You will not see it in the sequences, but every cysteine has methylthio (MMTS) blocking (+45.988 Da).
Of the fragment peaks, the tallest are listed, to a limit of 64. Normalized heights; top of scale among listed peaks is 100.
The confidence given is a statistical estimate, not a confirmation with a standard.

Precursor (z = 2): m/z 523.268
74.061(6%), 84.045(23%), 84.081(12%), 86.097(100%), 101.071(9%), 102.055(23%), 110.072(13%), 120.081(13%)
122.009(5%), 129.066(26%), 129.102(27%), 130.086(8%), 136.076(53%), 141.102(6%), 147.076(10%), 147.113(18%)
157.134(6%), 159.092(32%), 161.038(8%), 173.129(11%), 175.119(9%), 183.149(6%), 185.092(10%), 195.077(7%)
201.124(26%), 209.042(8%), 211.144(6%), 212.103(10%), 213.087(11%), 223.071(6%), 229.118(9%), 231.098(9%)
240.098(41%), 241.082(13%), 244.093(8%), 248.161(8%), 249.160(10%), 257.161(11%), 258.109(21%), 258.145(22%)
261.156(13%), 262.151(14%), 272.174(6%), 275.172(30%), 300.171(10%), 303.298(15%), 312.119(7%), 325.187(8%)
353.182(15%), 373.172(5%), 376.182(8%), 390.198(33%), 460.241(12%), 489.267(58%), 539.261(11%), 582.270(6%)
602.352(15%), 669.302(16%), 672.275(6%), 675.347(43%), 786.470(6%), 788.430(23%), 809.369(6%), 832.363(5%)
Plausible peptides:
- EQLWVDQK	almost certain, 99%
PTMs: none
Elemental formula: C47H72N12O15
Calculated monoisotopic mass: 1044.5240 Da
Explained intensity: 58%
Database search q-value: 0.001
Organism: Mus musculus
Neutral mass: 1044.521 Da
Annotated peaks: 86.097 = immonium L/I; 489.267 = y4; 675.347 = y5; 240.098 = b2-H2O; 390.198 = y3; 159.092 = immonium W; 275.172 = y2; 129.102 = y1-H2O; 788.430 = y6; 84.045 = immonium E-H2O; 102.055 = a1; 258.145 = y2-NH3; 258.109 = b2; 147.113 = y1; 353.182 = b3-H2O; 241.082 = b2-NH3; 84.081 = immonium K-NH3; 539.261 = b4-H2O; 257.161 = y2-H2O; 300.171 = LW internal; 101.071 = immonium Q; 130.086 = y1-NH3; 244.093 = DQ internal; 272.174 = LW-CO internal; 373.172 = y3-NH3

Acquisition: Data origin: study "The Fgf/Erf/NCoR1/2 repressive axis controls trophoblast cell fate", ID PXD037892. The sample was sourced from Mus musculus. Conditions of this sample: strain: TSGFP trophoblast stem cell line; material: trophoblast stem cells; genotype: Tbl1x-3xFlag overexpression; treatment: PD0325901; dose: 3 µM; extract: anti-FLAG co-immunoprecipitation of nuclear extract, on-bead digest; method: Q Exactive HF. Proteins were proteolysed with trypsin. Which fragmentation method? HCD.